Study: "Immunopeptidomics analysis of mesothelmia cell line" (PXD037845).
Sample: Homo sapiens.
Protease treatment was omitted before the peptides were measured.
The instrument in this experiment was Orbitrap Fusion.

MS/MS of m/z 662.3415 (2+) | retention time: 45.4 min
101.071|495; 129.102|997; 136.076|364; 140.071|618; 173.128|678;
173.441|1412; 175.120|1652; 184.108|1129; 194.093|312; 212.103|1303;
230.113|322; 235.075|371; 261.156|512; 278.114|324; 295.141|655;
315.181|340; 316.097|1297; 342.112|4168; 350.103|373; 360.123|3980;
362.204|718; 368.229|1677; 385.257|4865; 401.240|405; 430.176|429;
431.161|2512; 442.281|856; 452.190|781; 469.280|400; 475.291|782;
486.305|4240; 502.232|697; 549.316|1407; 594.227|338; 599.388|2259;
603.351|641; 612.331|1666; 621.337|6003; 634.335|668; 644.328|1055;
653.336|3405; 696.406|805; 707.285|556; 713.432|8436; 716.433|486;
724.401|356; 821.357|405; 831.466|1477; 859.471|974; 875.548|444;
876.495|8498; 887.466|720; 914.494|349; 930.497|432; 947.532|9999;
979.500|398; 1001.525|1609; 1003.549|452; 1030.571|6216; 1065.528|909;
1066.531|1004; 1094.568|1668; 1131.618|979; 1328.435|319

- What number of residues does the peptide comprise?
  Residues: 11.

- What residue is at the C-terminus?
  That is arginine (R).

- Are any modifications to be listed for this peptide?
  The answer is yes: oxidation on M3.

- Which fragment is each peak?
  175.12 y1, 385.26 y3, 486.31 y4, 599.39 y5, 713.43 y6, 876.50 y7, 947.53 y8, 1094.57 y9, 230.11 b2, 368.23 y3-NH3, 469.28 y4-NH3, 696.41 y6-NH3, 859.47 y7-NH3, 1030.57 y9-CH4SO, 1131.62 y10-CH4SO, 212.10 b2-H2O, 360.12 b3-NH3, 430.18 b4-H2O, 431.16 b4-NH3, 594.23 b5-NH3, 707.29 b6-H2O, 821.36 b7-NH3, 101.07 a1, 653.34 p-H2O 2+, 278.11 int YN, 136.08 imm Y

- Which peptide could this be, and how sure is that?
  {"QTM(+15.99)AYNITPLR": "99%"}

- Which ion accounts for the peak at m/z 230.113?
  m/z 230.113 is labelled b2, which refers to the first 2 residues (QT), charge 1+.

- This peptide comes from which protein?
  Cold shock domain-containing protein E1 (CSDE1, O75534), residues 664 to 674.